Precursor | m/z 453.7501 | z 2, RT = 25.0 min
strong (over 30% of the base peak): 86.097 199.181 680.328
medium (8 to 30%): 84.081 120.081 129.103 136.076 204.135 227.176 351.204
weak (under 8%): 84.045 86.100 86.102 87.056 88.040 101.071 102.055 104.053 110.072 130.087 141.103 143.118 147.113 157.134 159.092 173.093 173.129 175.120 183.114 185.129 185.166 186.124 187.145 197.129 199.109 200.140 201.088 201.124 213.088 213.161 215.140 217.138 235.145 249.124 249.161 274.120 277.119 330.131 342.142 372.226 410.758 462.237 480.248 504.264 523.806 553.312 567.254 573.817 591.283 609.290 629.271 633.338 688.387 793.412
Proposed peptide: LIAEEFGK [0.99]
Modified residues: none
Chemical formula: C42H67N9O13
Explained intensity: 74%
Bond coverage: 7 of 7
Residues whose order the peaks leave open: none
Peaks accounted for:
  86.097 imm L/I
  199.181 a2
  680.328 y6
  120.081 imm F
  129.103 y1-H2O
  351.204 y3
  84.081 imm K-NH3
  204.135 y2
  227.176 b2
  330.131 int(AEE)
  147.113 y1
  249.124 int(EF-CO)
  480.248 y4
  793.412 y7
  201.088 int(AE)
  84.045 imm E-H2O
  609.290 y5
  130.087 y1-NH3
  157.134 int(IA-CO)
  102.055 imm E
  186.124 y2-H2O
  462.237 y4-H2O
  173.093 int(AE-CO)
  277.119 int(EF)
  185.129 int(IA)
  591.283 y5-H2O

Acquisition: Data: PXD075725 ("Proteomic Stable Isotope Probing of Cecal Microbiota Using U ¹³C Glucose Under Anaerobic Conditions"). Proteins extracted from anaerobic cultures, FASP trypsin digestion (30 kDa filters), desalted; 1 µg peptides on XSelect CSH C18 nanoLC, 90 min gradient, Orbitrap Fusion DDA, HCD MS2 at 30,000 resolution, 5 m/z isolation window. Sample details: organism: mouse cecal microbiota; treatment: 100% U-13C glucose labelling; medium: deoxygenated M9 medium with 0.3 g/L sodium thioglycolate; setting: anaerobic incubation. Digestion protease: trypsin. The mass spectrometer used was Orbitrap Fusion Lumos, with HCD as the fragmentation method.